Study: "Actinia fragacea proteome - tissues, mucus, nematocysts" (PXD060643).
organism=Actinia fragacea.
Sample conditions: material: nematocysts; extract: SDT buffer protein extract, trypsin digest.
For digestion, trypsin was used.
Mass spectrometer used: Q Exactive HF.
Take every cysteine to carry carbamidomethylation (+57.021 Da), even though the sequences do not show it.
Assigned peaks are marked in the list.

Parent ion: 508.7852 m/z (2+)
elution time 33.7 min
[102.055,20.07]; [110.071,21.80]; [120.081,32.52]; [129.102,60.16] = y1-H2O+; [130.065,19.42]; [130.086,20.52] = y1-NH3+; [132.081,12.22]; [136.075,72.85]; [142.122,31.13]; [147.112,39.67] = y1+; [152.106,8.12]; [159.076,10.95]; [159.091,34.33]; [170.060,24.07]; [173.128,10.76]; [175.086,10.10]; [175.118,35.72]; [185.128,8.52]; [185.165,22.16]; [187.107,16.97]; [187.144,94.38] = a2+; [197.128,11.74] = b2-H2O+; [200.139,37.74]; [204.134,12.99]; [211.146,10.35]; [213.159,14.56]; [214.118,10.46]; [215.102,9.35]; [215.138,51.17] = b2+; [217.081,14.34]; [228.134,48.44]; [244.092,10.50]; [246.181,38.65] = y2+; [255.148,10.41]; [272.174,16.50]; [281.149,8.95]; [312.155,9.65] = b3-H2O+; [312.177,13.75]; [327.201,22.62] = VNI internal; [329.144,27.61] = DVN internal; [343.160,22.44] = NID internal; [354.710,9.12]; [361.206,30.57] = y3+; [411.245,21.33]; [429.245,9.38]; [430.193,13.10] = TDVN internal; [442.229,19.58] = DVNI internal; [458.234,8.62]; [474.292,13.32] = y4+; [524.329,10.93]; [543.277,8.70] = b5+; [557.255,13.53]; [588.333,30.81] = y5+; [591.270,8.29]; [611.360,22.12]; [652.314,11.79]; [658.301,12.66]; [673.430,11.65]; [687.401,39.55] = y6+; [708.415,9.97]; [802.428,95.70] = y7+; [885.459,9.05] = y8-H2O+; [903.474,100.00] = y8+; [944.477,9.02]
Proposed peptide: ITDVNIDVK
Confidence in the match: 99%
Other contenders: n/a
Modified residues: none
Precursor error: +0.9 ppm
Backbone bonds with an ion: 8 of 8
Observed mass: 1015.556 Da